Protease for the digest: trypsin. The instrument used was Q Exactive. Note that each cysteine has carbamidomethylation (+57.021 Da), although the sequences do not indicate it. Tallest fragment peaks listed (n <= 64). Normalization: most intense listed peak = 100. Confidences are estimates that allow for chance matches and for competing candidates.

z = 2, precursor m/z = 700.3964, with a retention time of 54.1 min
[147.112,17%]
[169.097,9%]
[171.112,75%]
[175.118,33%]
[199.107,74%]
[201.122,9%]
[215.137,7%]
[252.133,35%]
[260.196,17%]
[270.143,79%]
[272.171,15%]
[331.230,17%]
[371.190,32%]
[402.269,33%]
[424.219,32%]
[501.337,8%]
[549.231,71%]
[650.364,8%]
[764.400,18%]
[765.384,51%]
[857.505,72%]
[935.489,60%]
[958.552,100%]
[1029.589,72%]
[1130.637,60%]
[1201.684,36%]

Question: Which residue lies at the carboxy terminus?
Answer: That is lysine (K).

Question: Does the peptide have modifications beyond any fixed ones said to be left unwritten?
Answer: Negative.

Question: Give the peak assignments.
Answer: y1 +K (147.112), y2 +L (260.196), y3 +A (331.230), y4 +A (402.269), y5 +V (501.337), y9 (857.505), y10 +T (958.552), y11 +A (1029.589), y12 +T (1130.637), y13 +A (1201.684), b2 +TP (199.107), b3 +A (270.143), b4 +T (371.190), b3-H2O (252.133), b5-H2O (424.219), a2 (171.112), internal-PA (169.097)

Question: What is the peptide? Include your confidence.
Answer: TPATATGDAIVAALK (99%)

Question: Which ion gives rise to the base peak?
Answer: It is y10 at m/z 958.552: the last 10 residues (TGDAIVAALK), charge 1+.

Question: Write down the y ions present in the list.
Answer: y1, y2, y3, y4, y5, y9, y10, y11, y12 and y13.

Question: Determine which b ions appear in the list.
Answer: b2, b3 and b4.

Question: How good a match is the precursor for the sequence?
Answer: Error +4.6 ppm vs. calculated m/z 700.3932.